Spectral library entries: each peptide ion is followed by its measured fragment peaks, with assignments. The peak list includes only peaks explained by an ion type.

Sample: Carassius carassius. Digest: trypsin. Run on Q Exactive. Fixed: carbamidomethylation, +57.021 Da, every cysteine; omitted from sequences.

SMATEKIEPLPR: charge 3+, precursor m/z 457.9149
175.119 [0.135] [y1] | 191.085 [0.430] [a2] | 219.080 [0.191] [b2] | 255.145 [0.089] [y2-NH3] | 272.173 [0.137] [y2]
371.228 [0.029] [internal EKI] | 426.768 [0.148] [y7^2] | 430.231 [0.030] [internal ATEK] | 482.309 [0.844] [y4] | 491.290 [0.039] [y8^2]
541.811 [0.101] [y9^2] | 593.335 [0.040] [y5-H2O] | 611.350 [0.392] [y5] | 724.435 [0.756] [y6] | 981.579 [0.048] [y8]
1135.638 [0.436] [y10-H2O] | 1153.656 [1.000] [y10]
Probability correct: 0.99

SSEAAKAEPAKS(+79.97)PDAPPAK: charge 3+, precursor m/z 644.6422
157.061 [0.081] [b2-H2O] | 175.072 [0.143] [b2] | 200.140 [0.097] [y2-H2O] | 266.150 [0.073] [internal APP] | 286.104 [0.207] [b3-H2O]
297.193 [0.166] [y3-H2O] | 304.114 [0.129] [b3] | 315.203 [0.205] [y3] | 375.152 [0.128] [b4] | 394.246 [0.089] [y4-H2O]
412.257 [0.801] [y4] | 428.179 [0.084] [b5-H2O] | 446.189 [0.113] [b5] | 483.294 [0.866] [y5] | 598.323 [0.082] [y6]
627.310 [0.121] [b7-H2O] | 638.973 [0.095] [precursor-NH3^3] | 695.374 [1.000] [y7] | 764.395 [0.798] [y8-H3PO4] | 774.365 [0.726] [b8]
862.372 [0.104] [y8] | 942.455 [0.512] [b10] | 990.467 [0.161] [y9] | 1060.579 [0.226] [y11-H3PO4] | 1070.551 [0.371] [b11]
1139.577 [0.433] [b12-H3PO4] | 1158.563 [0.423] [y11] | 1422.690 [0.404] [b15-H3PO4] | 1449.622 [0.208] [b14] | 1530.842 [0.162] [y16-H3PO4]
1628.822 [0.246] [y16] | 1659.868 [0.239] [y17-H3PO4] | 1757.860 [0.111] [y17]
Probability correct: 0.99